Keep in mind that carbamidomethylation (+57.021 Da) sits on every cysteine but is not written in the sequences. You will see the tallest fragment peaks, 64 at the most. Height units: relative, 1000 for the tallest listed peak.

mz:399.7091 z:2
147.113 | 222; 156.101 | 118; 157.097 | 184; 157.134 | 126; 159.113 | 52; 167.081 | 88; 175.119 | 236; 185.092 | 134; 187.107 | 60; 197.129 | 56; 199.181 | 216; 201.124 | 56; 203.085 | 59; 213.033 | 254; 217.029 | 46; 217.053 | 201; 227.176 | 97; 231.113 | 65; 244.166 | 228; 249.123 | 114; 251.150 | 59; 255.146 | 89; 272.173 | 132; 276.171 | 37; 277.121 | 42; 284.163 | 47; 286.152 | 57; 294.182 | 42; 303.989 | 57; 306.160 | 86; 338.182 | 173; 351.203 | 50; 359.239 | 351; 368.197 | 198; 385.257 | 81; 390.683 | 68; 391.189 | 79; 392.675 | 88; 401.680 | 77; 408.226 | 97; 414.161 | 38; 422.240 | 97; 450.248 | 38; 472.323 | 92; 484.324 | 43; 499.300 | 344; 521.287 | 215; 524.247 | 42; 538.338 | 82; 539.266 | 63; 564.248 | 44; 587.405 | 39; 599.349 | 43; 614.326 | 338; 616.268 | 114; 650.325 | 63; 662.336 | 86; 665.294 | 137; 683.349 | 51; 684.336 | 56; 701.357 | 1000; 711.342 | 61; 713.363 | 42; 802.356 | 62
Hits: {"PSDNLPR": "high, 99%"}
Elemental formula: C33H55N11O12
Calculated mass: 797.4032 Da
Mass error: +0.6 ppm
Protein's organism: Bos taurus
Neutral mass: 797.404 Da
Peak identities:
147.113 | 222 <unknown>; 156.101 | 118 <unknown>; 157.097 | 184 <a_2>; 157.134 | 126 <unknown>; 159.113 | 52 <unknown>; 167.081 | 88 <b_2-H2O>; 175.119 | 236 <y_1>; 185.092 | 134 <b_2>; 187.107 | 60 <unknown>; 197.129 | 56 <unknown>; 199.181 | 216 <unknown>; 201.124 | 56 <unknown>; 203.085 | 59 <unknown>; 213.033 | 254 <unknown>; 217.029 | 46 <unknown>; 217.053 | 201 <unknown>; 227.176 | 97 <unknown>; 231.113 | 65 <unknown>; 244.166 | 228 <unknown>; 249.123 | 114 <unknown>; 251.150 | 59 <unknown>; 255.146 | 89 <y_2-NH3>; 272.173 | 132 <y_2>; 276.171 | 37 <unknown>; 277.121 | 42 <unknown>; 284.163 | 47 <unknown>; 286.152 | 57 <unknown>; 294.182 | 42 <unknown>; 303.989 | 57 <unknown>; 306.160 | 86 <unknown>; 338.182 | 173 <unknown>; 351.203 | 50 <unknown>; 359.239 | 351 <unknown>; 368.197 | 198 <unknown>; 385.257 | 81 <y_3>; 390.683 | 68 <unknown>; 391.189 | 79 <parent-NH3²⁺>; 392.675 | 88 <unknown>; 401.680 | 77 <unknown>; 408.226 | 97 <unknown>; 414.161 | 38 <b_4>; 422.240 | 97 <unknown>; 450.248 | 38 <unknown>; 472.323 | 92 <unknown>; 484.324 | 43 <unknown>; 499.300 | 344 <y_4>; 521.287 | 215 <unknown>; 524.247 | 42 <unknown>; 538.338 | 82 <unknown>; 539.266 | 63 <unknown>; 564.248 | 44 <unknown>; 587.405 | 39 <unknown>; 599.349 | 43 <unknown>; 614.326 | 338 <y_5>; 616.268 | 114 <unknown>; 650.325 | 63 <unknown>; 662.336 | 86 <unknown>; 665.294 | 137 <unknown>; 683.349 | 51 <y_6-H2O>; 684.336 | 56 <y_6-NH3>; 701.357 | 1000 <y_6>; 711.342 | 61 <unknown>; 713.363 | 42 <unknown>; 802.356 | 62 <unknown>

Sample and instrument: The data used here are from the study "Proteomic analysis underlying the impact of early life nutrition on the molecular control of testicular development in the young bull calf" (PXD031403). The sample analysed here came from Bos taurus. Holstein bull calves were fed a high or moderate plane of nutrition for the first 12 weeks of life. Testes parenchyma proteomes were compared to see how early life nutrition affects testicular development. Conditions of this sample: material: testes parenchyma. Enzyme used for proteolysis: trypsin. The fragmentation method was HCD, and the measurements were made on Q Exactive.